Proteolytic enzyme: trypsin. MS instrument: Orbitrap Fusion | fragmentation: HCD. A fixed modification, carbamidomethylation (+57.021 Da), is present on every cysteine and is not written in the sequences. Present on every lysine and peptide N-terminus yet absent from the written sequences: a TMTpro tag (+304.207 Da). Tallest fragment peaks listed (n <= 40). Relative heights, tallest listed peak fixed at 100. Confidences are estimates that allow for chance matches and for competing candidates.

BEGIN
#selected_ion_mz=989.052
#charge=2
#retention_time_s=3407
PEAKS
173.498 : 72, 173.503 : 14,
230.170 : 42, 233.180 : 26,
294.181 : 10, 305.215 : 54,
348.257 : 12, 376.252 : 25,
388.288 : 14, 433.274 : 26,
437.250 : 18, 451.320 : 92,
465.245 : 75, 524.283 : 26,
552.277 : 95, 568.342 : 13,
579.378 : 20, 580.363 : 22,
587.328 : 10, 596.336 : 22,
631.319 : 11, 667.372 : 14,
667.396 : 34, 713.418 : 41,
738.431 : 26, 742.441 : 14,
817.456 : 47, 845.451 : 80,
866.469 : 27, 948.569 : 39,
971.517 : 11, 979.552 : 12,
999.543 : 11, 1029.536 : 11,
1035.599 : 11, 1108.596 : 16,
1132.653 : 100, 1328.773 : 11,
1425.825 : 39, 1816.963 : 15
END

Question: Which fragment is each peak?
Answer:
| m/z | ion |
|---|---|
| 1132.653 | y_8+ |
| 552.277 | b_2+ |
| 451.320 | y_1+ |
| 845.451 | b_5+ |
| 465.245 | b_1+ |
| 305.215 | cleaved tag |
| 817.456 | a_5+ |
| 713.418 | y_11++ |
| 1425.825 | y_11+ |
| 948.569 | y_6+ |
| 667.396 | y_3+ |
| 738.431 | y_4+ |
| 524.283 | a_2+ |
| 580.363 | y_2+ |
| 437.250 | a_1+ |
| 1029.536 | b_7+ |
| 1035.599 | y_7+ |
| 1328.773 | y_10+ |
| 631.319 | b_3-H2O+ |
| 294.181 | int. PPV |

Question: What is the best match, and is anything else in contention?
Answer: {"CSPPVPSPLASEK": "firm"}

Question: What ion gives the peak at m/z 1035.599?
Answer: The ion y_7+ gives the peak at m/z 1035.599; it corresponds to the last 7 residues (SPLASEK), charge 1+.

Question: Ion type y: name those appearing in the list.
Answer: y1, y2, y3, y4, y6, y7, y8, y10 and y11.

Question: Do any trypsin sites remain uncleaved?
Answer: None were missed.

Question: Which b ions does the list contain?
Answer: b1, b2, b5 and b7.